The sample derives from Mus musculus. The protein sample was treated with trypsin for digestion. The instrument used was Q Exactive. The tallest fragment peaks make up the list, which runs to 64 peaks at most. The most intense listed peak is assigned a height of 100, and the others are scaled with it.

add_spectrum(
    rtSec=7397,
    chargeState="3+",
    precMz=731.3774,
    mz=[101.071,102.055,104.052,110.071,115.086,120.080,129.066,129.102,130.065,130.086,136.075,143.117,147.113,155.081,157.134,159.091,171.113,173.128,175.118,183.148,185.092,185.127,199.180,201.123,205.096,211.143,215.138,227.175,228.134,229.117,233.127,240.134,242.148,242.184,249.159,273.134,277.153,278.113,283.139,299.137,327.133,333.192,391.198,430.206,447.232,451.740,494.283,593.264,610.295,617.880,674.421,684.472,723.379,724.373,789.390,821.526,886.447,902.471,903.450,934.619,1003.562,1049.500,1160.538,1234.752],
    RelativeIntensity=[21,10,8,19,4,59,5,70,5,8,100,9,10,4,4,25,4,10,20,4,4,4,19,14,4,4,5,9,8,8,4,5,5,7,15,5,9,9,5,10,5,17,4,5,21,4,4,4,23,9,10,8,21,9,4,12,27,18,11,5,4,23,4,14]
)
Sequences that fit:
* LKFGIGDGNLQYYLYNWK	99%
Elemental formula: C106H150N24O27; Precursor error: +0.1 ppm; Intensity explained: 67%; Cleavages seen: 9 of 17; Taxon: Mus musculus; Observed mass: 2191.110 Da; Order not fixed by the main ion series: L1-K2, F3-N9, L10-Q11
Fragment assignments: {"Imm-Q": 101.071, "Imm-F": 120.080, "y1-H2O+": 129.102, "y1-NH3+": 130.086, "Imm-Y": 136.075, "int(GI-CO)": 143.117, "y1+": 147.113, "Imm-W": 159.091, "int(GI)": 171.113, "int(FG)": 205.096, "int(NL)": 228.134, "int(LQ)": 242.148, "b2+": 242.184, "int(YL-CO)": 249.159, "int(YL)": 277.153, "int(YN)": 278.113, "int(YY-CO)": 299.137, "int(YY)": 327.133, "y2+": 333.192, "int(LYN)": 391.198, "y3-NH3+": 430.206, "y3+": 447.232, "b9++": 451.740, "y4-NH3+": 593.264, "y4+": 610.295, "y5+": 723.379, "y6+": 886.447, "b9+": 902.471, "y7+": 1049.500, "y8-NH3+": 1160.538}